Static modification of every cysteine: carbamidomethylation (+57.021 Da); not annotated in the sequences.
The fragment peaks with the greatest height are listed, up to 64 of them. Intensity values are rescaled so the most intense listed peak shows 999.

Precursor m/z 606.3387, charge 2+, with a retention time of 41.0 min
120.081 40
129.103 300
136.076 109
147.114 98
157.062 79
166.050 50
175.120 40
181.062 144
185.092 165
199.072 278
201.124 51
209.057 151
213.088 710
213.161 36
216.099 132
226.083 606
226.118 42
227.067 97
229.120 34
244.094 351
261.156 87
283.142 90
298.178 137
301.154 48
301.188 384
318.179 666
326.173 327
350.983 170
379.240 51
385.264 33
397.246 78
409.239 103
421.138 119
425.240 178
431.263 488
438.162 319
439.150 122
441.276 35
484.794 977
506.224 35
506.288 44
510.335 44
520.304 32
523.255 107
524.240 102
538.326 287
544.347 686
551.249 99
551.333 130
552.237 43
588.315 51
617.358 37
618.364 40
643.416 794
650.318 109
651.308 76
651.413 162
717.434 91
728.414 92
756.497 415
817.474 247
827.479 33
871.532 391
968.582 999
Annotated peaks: y9 968.582 | y9 2+ 484.794 | y6 643.416 | int. PD 213.088 | y5 544.347 | y3 318.179 | b2-H2O 226.083 | y4 431.263 | y7 756.497 | y8 871.532 | b2 244.094 | int. PDI 326.173 | b4-H2O 438.162 | y1-H2O 129.103 | int. PDIVL 538.326 | int. PDIV 425.240 | int. PD-CO 185.092 | int. PDIVLI 651.413 | a2 216.099 | b4-NH3 439.150 | b6-H2O 650.318 | b5-H2O 551.249 | y1 147.114 | b2-NH3 227.067 | y2 261.156 | int. DI-CO 201.124 | y3-NH3 301.154 | b5-NH3 552.237 | int. IV 213.161 | int. DI 229.120
Possible sequences: {"ENPDIVLIGNK": 0.99}
PTMs: none | Chemical formula: C53H90N14O18 | Error: +5.9 ppm | Bonds covered: 9 of 10 | Protein's organism: Homo sapiens

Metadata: The sample analysed here came from Homo sapiens. MS2 fragmentation method: HCD.